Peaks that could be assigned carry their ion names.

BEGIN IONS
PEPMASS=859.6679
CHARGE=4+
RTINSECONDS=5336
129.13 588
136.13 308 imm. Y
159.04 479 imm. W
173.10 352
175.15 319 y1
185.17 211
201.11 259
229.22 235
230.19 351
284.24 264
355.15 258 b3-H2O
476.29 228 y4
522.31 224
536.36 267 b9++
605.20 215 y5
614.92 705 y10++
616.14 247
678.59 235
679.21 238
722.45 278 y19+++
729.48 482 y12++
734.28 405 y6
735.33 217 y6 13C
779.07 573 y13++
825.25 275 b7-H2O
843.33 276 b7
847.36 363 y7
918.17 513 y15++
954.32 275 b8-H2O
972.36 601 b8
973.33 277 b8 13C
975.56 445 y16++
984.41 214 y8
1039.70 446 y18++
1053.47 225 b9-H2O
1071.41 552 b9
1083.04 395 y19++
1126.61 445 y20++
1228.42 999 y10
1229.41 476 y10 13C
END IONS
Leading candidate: EGWQDKVEVLSSGADDYVTKPFHIEEVMAR
Confidence: firm
Chemical formula: C152H231N39O50S | Matched intensity: 78% | Backbone bonds with an ion: 17 of 29 | Neutral mass: 3434.642 Da | Residues the ladder does not order: E1-V7, G13-A14, D16-Y17, T19-K20, P21-F22, V27-A29

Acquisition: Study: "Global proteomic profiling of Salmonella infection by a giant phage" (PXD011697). Species sampled: Salmonella phage SPN3US. Recorded for this sample: material: cells; medium: M9CA medium with glucose. Protease used: trypsin. The peptides were measured on Orbitrap Fusion Lumos. The fragment scans are low resolution (about ±0.5 m/z).